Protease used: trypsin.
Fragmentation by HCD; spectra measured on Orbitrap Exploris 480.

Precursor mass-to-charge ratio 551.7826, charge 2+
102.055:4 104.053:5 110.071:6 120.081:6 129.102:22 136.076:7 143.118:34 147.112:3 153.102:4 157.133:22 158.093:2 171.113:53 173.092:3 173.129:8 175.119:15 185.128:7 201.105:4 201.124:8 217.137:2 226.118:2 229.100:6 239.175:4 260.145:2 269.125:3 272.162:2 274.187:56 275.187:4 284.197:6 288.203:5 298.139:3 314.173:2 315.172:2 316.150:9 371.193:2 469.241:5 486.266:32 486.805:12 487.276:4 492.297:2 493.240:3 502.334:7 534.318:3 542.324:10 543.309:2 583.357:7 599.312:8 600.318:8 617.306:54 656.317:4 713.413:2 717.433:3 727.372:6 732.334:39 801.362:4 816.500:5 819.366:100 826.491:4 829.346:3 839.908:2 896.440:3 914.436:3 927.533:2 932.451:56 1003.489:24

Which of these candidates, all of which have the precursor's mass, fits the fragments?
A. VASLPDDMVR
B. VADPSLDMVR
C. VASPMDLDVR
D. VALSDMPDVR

Option: D; peptide: VALSDMPDVR. Matched b and y fragment ions: 6 for A, 5 for B, 5 for C and 8 for D.

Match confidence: 0.99
Annotated peaks: imm M (104.053); a2 (143.118); b2-H2O (153.102); internal AL-CO (157.133); y1-NH3 (158.093); b2 (171.113); internal LS-CO (173.129); y1 (175.119); internal AL (185.128); internal MP-CO (201.105); internal LS (201.124); internal MP (229.100); internal ALS (272.162); y2 (274.187); b3 (284.197); internal LSD-H2O (298.139); internal LSD (316.150); y4-NH3 (469.241); y9-H2O 2+ (493.240); y6 (732.334); y7-H2O (801.362); y7 (819.366); y8-H2O (914.436); y8 (932.451); y9 (1003.489)